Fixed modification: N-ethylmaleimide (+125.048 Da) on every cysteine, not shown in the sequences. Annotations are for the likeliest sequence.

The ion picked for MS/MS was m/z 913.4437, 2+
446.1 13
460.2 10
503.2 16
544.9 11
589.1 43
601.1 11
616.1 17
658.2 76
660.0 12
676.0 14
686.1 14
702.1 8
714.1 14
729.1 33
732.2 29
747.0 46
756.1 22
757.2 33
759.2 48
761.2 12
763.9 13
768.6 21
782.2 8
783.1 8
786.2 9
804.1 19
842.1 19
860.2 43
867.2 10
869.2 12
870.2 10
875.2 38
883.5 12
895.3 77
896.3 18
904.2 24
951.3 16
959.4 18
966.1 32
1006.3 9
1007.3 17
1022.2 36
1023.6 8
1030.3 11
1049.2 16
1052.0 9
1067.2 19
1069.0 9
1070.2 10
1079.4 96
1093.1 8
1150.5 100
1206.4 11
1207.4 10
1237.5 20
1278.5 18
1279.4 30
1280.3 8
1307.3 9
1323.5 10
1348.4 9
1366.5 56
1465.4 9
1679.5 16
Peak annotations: 460.2: b_5; 589.1: y_4; 658.2: b_7-H2O; 761.2: y_6; 786.2: b_9-H2O; 804.1: b_9; 875.2: y_7; 904.2: p-H2O 2+; 951.3: b_10; 1022.2: y_8; 1079.4: y_9; 1150.5: y_10; 1237.5: b_13; 1279.4: y_11; 1280.3: y_11 M+1; 1348.4: y_12-H2O; 1366.5: y_12; 1465.4: b_14; 1679.5: b_16
Sequence: AAFGLSEAGFNTACLTK 99%
Mods: only the fixed ones; Elemental formula: C81H124N20O26S; Calculated mass: 1824.8716 Da; Share of listed intensity explained: 43%; Backbone bonds with an ion: 10 of 16; Organism: Mus musculus; Precursor neutral mass: 1824.873 Da; Residues whose order the peaks leave open: A1-L5, T12-A13, L15-T16

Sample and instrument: Enzyme: trypsin. The measurements used Orbitrap Fusion Lumos as the mass spectrometer and CID for fragmentation. The fragment scans are low resolution (about ±0.5 m/z).